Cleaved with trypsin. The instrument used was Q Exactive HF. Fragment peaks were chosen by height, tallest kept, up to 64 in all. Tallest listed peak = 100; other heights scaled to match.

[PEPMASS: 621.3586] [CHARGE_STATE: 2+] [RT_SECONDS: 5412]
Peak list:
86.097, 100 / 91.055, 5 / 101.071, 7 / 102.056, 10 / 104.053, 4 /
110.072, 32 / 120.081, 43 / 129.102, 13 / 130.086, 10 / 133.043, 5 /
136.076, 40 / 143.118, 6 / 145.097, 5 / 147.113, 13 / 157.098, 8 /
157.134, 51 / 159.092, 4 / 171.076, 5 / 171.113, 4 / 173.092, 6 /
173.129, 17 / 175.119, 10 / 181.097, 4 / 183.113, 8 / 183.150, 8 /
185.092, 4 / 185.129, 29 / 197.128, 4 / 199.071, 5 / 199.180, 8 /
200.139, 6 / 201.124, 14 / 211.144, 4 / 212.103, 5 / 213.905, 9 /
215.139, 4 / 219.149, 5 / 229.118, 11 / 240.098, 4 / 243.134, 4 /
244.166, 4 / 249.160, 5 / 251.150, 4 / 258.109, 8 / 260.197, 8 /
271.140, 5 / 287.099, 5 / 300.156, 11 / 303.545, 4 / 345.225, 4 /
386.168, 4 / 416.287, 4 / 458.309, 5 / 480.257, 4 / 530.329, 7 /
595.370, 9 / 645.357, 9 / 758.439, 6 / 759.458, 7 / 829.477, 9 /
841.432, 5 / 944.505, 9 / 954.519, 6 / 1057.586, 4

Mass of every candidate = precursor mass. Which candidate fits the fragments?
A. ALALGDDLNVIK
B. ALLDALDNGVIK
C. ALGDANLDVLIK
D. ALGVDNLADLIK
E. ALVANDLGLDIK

Candidate B.

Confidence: 99%
Interpreted peaks:
| m/z | ion |
|---|---|
| 147.113 | y1 |
| 260.197 | y2 |
| 416.287 | y4 |
| 530.329 | y5 |
| 645.357 | y6 |
| 758.439 | y7 |
| 829.477 | y8 |
| 944.505 | y9 |
| 1057.586 | y10 |
| 185.129 | b2 |
| 129.102 | y1-H2O |
| 130.086 | y1-NH3 |
| 157.134 | a2 |
| 271.140 | internal-NGV |
| 287.099 | internal-DNG |
| 300.156 | internal-LDA |
| 386.168 | internal-DNGV |
| 86.097 | Imm-L/I |